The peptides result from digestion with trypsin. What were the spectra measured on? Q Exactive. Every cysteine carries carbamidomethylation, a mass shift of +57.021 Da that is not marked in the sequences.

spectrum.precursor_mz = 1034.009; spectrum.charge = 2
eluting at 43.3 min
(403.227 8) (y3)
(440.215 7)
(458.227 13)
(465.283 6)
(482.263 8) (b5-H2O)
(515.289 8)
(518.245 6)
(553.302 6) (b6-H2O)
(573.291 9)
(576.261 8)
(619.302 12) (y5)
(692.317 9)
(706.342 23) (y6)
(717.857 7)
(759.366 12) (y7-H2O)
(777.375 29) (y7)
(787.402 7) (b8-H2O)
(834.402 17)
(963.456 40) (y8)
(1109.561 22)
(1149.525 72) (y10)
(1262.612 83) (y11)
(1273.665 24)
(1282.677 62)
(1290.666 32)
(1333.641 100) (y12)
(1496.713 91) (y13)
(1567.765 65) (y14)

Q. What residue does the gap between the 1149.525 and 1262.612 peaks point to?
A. Measured gap 113.087 versus residue mass 113.084: a match to leucine or isoleucine (L/I).

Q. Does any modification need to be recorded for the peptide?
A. No.

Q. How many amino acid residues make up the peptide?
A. A total of 19 residues.

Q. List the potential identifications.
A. IGSLEAYAIDAWASTDQQK (near certain, 99%)